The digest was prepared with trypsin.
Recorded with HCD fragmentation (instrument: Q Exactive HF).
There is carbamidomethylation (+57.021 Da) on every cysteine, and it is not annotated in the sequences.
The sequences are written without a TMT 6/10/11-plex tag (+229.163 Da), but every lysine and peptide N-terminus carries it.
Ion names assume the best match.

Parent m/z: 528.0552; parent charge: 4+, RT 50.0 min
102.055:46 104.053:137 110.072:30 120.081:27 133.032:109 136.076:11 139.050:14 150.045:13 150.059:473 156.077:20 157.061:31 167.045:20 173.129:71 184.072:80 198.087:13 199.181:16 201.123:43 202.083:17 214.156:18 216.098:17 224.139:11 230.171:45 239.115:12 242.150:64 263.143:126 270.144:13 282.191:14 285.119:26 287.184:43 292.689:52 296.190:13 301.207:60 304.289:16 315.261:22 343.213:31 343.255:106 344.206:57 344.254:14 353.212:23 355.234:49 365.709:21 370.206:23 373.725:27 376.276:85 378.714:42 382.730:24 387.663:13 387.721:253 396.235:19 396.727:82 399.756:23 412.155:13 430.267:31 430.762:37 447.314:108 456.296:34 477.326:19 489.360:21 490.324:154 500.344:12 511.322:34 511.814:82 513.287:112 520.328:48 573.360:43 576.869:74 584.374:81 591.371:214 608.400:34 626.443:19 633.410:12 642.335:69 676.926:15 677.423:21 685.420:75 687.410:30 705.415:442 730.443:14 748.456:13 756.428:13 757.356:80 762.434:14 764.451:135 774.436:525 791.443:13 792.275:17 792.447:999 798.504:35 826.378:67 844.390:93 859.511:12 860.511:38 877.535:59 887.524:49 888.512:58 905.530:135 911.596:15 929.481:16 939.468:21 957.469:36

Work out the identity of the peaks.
{"y1": 376.276, "y2": 447.314, "y3": 584.374, "y3^2+": 292.689, "y4": 685.420, "y4^2+": 343.213, "y5": 798.504, "y5^2+": 399.756, "y6": 911.596, "y6^2+": 456.296, "y7^2+": 520.328, "y8^2+": 576.869, "y9^2+": 633.410, "y10^2+": 676.926, "b1": 301.207, "b3": 513.287, "b4": 642.335, "b5": 757.356, "b6": 844.390, "b7": 957.469, "y7-18^2+": 511.322, "y7-17^2+": 511.814, "b6-18": 826.378, "b7-18": 939.468, "a7": 929.481, "immonium E": 102.055, "immonium H": 110.072, "whole tag": 230.171, "y10^2+ isotope": 677.423}

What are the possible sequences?
APDEDSLIQLLTHAK, high

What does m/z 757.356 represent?
The peak at m/z 757.356 is assigned to b5, which represents the first 5 residues (APDED), charge 1+.